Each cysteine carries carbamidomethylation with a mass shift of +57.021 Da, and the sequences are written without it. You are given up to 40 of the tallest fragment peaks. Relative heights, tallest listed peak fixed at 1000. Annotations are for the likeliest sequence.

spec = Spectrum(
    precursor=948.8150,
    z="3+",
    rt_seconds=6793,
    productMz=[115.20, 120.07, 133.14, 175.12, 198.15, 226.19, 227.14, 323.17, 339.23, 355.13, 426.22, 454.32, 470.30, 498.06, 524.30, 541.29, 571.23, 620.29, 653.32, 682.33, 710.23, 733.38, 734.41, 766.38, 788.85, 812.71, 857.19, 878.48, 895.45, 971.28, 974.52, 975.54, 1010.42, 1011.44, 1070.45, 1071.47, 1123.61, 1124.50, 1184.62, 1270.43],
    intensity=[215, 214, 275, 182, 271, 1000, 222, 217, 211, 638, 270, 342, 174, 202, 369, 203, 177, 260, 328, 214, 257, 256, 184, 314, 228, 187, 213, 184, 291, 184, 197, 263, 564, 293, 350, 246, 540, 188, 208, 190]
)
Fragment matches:
ion	m/z
y1	175.12
y10	1184.62
y20++	1123.61
b3	355.13
b4	426.22
b5	541.29
y5-NH3	620.29
b5-NH3	524.30
b17-H2O++	878.48
Best candidate: LQLADGSIALVTTVYDLTM[+15.9949]AN[+0.9840]YGLER [low, 55%]; else QIDLAPEEFKKLVNEEVENNAATDK [very low, 10%]
Observed mass: 2843.423 Da

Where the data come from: Experimental condition: organism: Salmonella enterica serovar Typhimurium; material: cells; medium: M9CA medium with glucose. The protein sample was treated with trypsin for digestion. The instrument in this experiment was Orbitrap Fusion Lumos. Low-resolution MS/MS; allow 0.5 m/z on fragment masses.